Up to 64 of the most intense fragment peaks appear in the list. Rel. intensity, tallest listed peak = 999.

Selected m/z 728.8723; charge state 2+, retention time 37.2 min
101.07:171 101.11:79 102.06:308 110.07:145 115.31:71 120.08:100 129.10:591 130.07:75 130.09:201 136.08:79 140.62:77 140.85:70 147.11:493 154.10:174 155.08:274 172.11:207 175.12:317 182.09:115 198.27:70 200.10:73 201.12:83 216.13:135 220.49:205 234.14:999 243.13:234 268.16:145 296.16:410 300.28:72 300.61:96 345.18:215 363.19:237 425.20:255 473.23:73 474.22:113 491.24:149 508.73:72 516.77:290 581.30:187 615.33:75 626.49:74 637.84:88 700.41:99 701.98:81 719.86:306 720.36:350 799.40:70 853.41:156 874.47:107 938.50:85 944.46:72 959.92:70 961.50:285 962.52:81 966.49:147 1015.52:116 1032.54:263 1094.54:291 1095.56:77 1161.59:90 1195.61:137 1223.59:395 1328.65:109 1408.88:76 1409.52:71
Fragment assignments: {"147.11": "y1 +K", "234.14": "y2 +S", "363.19": "y3 +E", "491.24": "y4 +Q", "874.47": "y7 +NRI", "961.50": "y8 +S", "1032.54": "y9 +A", "516.77": "y9++", "1161.59": "y10 +E", "581.30": "y10++", "637.84": "y11++ +L", "296.16": "b3 +(pyro)-QAL", "425.20": "b4 +E", "853.41": "b8", "1094.54": "b10 +IQ", "1223.59": "b11 +E", "129.10": "y1-H2O", "130.09": "y1-NH3", "216.13": "y2-H2O", "345.18": "y3-H2O", "473.23": "y4-H2O", "474.22": "y4-NH3", "1015.52": "y9-NH3", "155.08": "a2", "268.16": "a3", "1195.61": "a11", "719.86": "precursor-H2O++", "720.36": "precursor-NH3++", "243.13": "int LE", "101.07": "immonium Q", "101.11": "immonium K", "102.06": "immonium E"}
Sequence: (pyro)-QALEASNRIQESK
ID confidence: very high
Mods: cyclisation to pyroglutamate on the N-terminus | Formula: C60H101N19O23 | Precursor mass error: -1.2 ppm | Explained intensity: 71% | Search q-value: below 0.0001 | From protein: Desmoplakin (DSP, P15924) | Location: 1790-1802 | Stretches of unproven order: Q1-A2, N7-R8

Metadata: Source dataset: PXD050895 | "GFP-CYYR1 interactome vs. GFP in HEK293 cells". Species sampled: Homo sapiens. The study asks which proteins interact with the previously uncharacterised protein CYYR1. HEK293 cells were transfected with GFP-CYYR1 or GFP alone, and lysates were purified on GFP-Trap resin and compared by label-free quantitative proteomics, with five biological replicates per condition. Sample conditions: strain: HEK293; material: cell lysate; extract: GFP-Trap affinity pull-down. Peptides were generated by digestion with trypsin. The mass spectrometer used was Q Exactive HF-X, with HCD as the fragmentation method.